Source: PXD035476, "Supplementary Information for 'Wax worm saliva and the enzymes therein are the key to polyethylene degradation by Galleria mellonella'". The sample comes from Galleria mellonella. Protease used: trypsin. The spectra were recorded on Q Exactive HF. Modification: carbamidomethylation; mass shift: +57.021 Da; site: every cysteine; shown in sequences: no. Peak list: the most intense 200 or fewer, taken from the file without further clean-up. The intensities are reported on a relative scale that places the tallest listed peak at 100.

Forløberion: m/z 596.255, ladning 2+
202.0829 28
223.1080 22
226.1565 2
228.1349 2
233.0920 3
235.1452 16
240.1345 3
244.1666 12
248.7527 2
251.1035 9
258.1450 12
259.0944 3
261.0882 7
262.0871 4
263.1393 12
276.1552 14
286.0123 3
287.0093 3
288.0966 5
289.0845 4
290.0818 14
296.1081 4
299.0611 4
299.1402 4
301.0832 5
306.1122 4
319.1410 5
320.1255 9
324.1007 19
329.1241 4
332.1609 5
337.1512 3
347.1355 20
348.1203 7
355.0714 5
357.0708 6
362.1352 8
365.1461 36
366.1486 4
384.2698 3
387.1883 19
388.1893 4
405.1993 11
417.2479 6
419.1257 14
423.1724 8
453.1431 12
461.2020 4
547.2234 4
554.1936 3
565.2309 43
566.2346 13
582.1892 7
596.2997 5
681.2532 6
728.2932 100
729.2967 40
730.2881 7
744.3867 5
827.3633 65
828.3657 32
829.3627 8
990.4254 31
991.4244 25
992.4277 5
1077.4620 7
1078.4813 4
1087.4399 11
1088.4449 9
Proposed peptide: NSYVYCEEK
Chance of being right: 99%
Alternatives: nothing close
Calculated monoisotopic mass: 1190.4914 Da
Intensity explained: 81%
Bonds covered: 7 of 8
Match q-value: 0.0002
Neutral mass: 1190.495 Da
Order not shown by the fragments: E8-K9
Marked peaks: 202.0829 b2, 223.1080 int SY-CO, 233.0920 int SY-H2O, 235.1452 int YV-CO, 251.1035 int SY, 258.1450 y2-H2O, 259.0944 int EE, 262.0871 int CE-CO, 263.1393 int YV, 276.1552 y2, 290.0818 int CE, 296.1081 int YC-CO, 324.1007 int YC, 337.1512 a3, 347.1355 b3-H2O, 348.1203 b3-NH3, 365.1461 b3, 366.1486 b3 iso1, 387.1883 y3-H2O, 388.1893 y3-H2O iso1, 405.1993 y3, 419.1257 int CEE, 423.1724 int VYC, 453.1431 int YCE, 547.2234 y4-H2O, 565.2309 y4, 566.2346 y4 iso1, 582.1892 int YCEE, 728.2932 y5, 729.2967 y5 iso1, 827.3633 y6, 828.3657 y6 iso1, 829.3627 y6 iso2, 990.4254 y7, 991.4244 y7 iso1, 992.4277 y7 iso2, 1077.4620 y8